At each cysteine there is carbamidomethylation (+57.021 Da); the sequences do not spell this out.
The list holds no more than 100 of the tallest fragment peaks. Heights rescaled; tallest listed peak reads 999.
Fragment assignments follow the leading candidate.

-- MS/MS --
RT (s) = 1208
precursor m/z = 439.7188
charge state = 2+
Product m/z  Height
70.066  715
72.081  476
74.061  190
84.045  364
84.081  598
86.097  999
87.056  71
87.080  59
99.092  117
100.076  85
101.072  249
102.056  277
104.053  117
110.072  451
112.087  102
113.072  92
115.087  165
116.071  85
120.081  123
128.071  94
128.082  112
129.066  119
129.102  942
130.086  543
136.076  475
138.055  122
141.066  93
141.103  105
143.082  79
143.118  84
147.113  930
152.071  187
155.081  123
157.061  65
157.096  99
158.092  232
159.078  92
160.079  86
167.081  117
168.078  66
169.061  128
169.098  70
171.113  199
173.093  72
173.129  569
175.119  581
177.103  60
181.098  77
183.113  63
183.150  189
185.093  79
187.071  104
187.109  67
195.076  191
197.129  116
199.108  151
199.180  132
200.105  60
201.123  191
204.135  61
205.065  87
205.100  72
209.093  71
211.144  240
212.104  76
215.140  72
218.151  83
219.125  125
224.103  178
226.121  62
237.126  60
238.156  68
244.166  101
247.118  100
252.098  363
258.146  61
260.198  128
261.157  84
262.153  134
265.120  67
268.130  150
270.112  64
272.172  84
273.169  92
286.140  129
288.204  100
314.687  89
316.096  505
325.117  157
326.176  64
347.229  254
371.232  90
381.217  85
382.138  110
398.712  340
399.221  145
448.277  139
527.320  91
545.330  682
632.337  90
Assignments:
86.097 → imm L/I
129.102 → y1-18
147.113 → y1
70.066 → imm P
545.330 → y5
84.081 → imm K-17
130.086 → y1-17
316.096 → b3-18
84.045 → imm E-18
102.056 → a1
347.229 → y3
74.061 → imm T
268.130 → int(PTS-18)
399.221 → int(PTSL)
448.277 → y4
286.140 → int(PTS)
260.198 → y2
169.061 → b2-18
104.053 → imm M
187.071 → b2
159.078 → a2
273.169 → y5^2
527.320 → y5-18
Proposed peptides:
1. EGM[Oxidation]PTSLK	0.99
Chemical formula: C36H63N9O14S
Theoretical neutral mass: 877.4215 Da
Explained intensity: 44%
Bond coverage: 6 of 7
Species: Caenorhabditis elegans
Measured neutral mass: 877.423 Da
Order not fixed by the main ion series: E1-G2

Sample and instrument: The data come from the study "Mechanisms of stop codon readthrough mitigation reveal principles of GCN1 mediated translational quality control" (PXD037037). The study covers Caenorhabditis elegans and Homo sapiens. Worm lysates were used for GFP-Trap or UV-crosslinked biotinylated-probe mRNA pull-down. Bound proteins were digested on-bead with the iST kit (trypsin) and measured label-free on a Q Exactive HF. Digestion was done with trypsin. Mass spectrometer: Q Exactive HF. Fragmentation method: HCD.